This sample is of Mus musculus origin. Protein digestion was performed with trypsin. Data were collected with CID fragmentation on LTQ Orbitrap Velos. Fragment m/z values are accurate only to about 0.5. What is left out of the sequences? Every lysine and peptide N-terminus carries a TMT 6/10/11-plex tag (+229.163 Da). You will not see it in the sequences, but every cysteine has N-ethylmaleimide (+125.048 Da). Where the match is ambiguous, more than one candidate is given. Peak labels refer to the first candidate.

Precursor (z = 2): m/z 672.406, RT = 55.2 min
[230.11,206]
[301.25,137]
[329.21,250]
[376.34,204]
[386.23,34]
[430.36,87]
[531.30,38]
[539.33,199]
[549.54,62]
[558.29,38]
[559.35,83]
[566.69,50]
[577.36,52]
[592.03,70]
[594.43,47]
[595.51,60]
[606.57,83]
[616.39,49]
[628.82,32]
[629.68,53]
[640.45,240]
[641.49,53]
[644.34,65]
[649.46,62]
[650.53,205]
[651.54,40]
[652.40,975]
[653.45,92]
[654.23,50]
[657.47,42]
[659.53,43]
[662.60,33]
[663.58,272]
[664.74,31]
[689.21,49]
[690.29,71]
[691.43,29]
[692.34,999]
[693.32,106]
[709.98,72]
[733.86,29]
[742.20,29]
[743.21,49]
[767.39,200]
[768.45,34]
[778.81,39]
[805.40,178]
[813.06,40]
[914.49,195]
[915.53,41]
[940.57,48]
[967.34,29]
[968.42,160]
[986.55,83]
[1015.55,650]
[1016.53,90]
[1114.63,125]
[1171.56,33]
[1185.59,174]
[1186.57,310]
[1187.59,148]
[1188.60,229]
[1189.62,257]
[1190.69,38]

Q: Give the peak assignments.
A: 301.25: a1, 329.21: b1, 376.34: y1, 430.36: b2, 539.33: y2, 559.35: b3-H2O, 577.36: b3, 652.40: y3, 653.45: y3 M+1, 663.58: p-H2O++, 692.34: b4, 693.32: b4 M+1, 767.39: y4, 768.45: y4 M+1, 805.40: b5, 914.49: y5, 915.53: y5 M+1, 940.57: a6, 968.42: b6, 1015.55: y6, 1016.53: y6 M+1

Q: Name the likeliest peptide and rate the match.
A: VTFDLYK
Reliability: 99%
Alternative assignments: none